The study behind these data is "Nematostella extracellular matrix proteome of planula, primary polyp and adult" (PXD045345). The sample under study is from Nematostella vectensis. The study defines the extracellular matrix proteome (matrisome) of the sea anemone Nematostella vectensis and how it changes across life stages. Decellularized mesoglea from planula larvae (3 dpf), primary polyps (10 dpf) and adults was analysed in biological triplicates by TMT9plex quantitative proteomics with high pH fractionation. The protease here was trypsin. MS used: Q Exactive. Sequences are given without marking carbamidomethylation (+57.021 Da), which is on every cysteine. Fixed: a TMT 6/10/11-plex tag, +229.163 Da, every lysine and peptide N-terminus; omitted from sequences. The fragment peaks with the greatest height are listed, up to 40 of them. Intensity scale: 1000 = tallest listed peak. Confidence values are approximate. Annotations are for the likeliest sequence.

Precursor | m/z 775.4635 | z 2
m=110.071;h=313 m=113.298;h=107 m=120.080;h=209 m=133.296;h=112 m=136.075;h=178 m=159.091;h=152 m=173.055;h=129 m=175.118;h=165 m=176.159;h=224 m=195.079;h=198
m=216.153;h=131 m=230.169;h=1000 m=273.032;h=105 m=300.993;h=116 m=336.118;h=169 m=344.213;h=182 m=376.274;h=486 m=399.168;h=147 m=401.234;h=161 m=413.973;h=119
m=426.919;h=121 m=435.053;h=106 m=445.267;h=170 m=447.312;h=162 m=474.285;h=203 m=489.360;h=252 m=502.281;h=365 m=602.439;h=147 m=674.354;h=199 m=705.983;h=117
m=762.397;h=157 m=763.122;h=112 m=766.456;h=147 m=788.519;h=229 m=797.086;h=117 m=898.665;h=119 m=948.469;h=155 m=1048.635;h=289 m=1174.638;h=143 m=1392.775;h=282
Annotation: {"y1": 376.274, "y2": 489.360, "y3": 602.439, "y4": 788.519, "y6": 1048.635, "b1": 344.213, "b2": 401.234, "b3": 502.281, "b5": 762.397, "b6": 948.469, "b8": 1174.638, "a3": 474.285, "parent-H2O++": 766.456, "imm Y": 136.075, "imm W": 159.091, "intact tag": 230.169}
Candidate: NGTPYWIIK, firm, 99%
Modified residues: only the fixed ones; Elemental formula: C69[13C]8H118N14[15N]2O17; Matched intensity: 53%; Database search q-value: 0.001; Species: Nematostella vectensis; Precursor neutral mass: 1548.912 Da; Order not fixed by the main ion series: P4-Y5